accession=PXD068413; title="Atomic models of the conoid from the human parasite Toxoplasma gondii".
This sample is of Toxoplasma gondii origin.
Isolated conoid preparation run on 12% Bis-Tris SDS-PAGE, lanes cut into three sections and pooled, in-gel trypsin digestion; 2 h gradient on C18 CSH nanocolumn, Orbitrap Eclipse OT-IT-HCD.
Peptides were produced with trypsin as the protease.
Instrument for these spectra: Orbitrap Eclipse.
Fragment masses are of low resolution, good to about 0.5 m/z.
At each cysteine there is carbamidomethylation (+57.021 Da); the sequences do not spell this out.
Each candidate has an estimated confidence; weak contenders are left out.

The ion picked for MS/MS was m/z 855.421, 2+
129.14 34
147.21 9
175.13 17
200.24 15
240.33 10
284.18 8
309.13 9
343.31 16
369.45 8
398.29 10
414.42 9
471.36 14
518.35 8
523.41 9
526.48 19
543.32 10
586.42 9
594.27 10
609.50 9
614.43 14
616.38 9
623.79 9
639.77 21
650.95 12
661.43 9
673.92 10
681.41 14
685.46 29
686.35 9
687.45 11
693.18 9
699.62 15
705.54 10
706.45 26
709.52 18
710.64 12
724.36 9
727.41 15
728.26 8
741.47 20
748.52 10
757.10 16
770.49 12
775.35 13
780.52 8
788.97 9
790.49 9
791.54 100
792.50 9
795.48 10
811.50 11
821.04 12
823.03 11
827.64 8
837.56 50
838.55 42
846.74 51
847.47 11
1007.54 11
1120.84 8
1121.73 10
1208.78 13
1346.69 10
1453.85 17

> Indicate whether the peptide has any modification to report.
Modifications to report: none.

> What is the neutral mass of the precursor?
(m/z − 1.00728) × 2 = 1708.827 Da.

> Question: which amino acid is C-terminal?
Lysine, K.

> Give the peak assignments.
147.21	y1
343.31	y3
471.36	y4
586.42	y5
685.46	y6
1121.73	y10
1208.78	y11
1453.85	y14
727.41	y14 2+
791.54	y15 2+
129.14	y1-H2O
398.29	b4-NH3
1007.54	b10-H2O
846.74	precursor-H2O 2+
686.35	y6 M+1

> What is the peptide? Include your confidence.
QQSASSGSYEVDKPVK
Estimated probability: 0.99
Other candidates: none close

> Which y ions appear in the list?
y1, y3, y4, y5, y6, y10, y11, y14 and y15.

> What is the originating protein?
Elongation of fatty acids protein (TGME49_242380, S8F9W9), residues 96 to 111.

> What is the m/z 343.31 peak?
That peak, m/z 343.31, is y3: the last 3 residues (PVK), charge 1+.